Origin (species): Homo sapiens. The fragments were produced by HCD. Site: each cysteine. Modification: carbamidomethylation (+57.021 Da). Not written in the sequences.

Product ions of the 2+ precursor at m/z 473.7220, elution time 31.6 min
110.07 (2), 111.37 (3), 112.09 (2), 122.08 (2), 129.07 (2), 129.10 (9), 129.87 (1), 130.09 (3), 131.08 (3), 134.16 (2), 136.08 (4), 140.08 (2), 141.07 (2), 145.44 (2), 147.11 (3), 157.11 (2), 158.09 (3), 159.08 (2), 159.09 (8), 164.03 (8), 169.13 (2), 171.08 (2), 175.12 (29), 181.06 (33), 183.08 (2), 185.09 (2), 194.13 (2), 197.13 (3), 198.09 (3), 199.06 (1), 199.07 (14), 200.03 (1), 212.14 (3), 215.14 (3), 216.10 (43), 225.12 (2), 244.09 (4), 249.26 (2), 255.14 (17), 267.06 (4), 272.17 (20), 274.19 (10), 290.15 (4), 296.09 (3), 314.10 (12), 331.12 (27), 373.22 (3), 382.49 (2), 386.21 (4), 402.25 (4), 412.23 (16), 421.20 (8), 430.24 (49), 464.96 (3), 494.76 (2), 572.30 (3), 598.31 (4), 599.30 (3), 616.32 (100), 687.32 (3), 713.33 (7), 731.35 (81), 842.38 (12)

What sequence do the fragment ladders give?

For precursor m/z 473.7220 and charge 2+: neutral mass 945.429 Da.

Take water plus a proton (19.018) as the start and read the y series from the C-terminus:
y1 175.12: +156.10 = R
y2 272.17: +97.05 = P
y3 373.22: +101.05 = T
y4 430.24: +57.02 = G
y5 616.32: +186.08 = W
y6 731.35: +115.03 = D
Delta (MH+ - last y): 215.09 = a gap that fits N + T, or Q + S (order open)

b series from the N-terminal end, starting value H+ (1.007):
b2 216.10: +215.09 = a gap that fits N + T, or Q + S (order open)
b3 331.12: +115.02 = D

Putting the steps together: (215.09 Da)DWGTPR. This is not a full sequence.

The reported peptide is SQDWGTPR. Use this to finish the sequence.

215.09: SQ, 215.091 by calculation
Calculated mass 945.430 Da; observed 945.429 Da.

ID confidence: confident
Marked peaks:
- 112.09: imm R-NH3
- 131.08: GT-CO internal
- 141.07: GT-H2O internal
- 157.11: y1-H2O+
- 158.09: y1-NH3+
- 159.08: GT internal
- 159.09: imm W
- 175.12: y1+
- 198.09: b2-H2O+
- 199.07: b2-NH3+
- 216.10: b2+
- 244.09: QD internal
- 255.14: y2-NH3+
- 272.17: y2+
- 314.10: b3-NH3+
- 331.12: b3+
- 373.22: y3+
- 412.23: y4-H2O+
- 421.20: y7-H2O++
- 430.24: y4+
- 598.31: y5-H2O+
- 616.32: y5+
- 713.33: y6-H2O+
- 731.35: y6+
- 842.38: y7-NH3+